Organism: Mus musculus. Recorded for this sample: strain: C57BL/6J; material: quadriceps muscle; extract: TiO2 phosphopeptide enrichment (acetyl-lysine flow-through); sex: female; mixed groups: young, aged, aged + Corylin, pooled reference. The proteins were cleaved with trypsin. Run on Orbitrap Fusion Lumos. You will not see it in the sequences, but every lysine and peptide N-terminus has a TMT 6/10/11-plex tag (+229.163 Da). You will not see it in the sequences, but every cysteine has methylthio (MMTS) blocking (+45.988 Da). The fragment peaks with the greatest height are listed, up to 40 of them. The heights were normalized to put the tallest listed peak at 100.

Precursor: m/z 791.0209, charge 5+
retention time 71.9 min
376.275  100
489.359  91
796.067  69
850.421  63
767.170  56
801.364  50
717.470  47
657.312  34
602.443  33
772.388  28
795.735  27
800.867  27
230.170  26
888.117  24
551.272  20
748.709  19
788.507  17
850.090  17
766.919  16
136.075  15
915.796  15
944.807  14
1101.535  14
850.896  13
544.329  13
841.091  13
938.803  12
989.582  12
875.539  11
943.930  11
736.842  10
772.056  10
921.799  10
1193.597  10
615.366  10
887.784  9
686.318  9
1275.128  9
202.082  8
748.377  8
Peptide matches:
1. Q(deam)REEQAEPDGTEVADKAAYLTSLNSADLLK	low
2. QREEQ(deam)AEPDGTEVADKAAYLTSLNSADLLK	low
Protein match: Myosin-4 (Myh4, Q5SX39) | Position in protein: 371-400 | Measured neutral mass: 3950.068 Da
Explained peaks under the best match:
  136.08 Imm-Y
  202.08 int NS
  230.17 tag ion
  376.28 y(1)
  489.36 y(2)
  544.33 int ADK
  551.27 b(7) 2+
  602.44 y(3)
  615.37 int ADKA
  657.31 b(9) 2+
  717.47 y(4)
  748.38 b(16) 3+
  748.71 b(16) 3+ isotope
  772.06 b(17) 3+
  772.39 b(17) 3+ isotope
  788.51 y(5)
  795.74 b(18) 3+
  796.07 b(18) 3+ isotope
  800.87 b(12) 2+
  801.36 b(12) 2+ isotope
  850.09 b(19) 3+
  875.54 y(6)
  887.78 b(20) 3+
  888.12 b(20) 3+ isotope
  989.58 y(7)
  1101.54 b(7)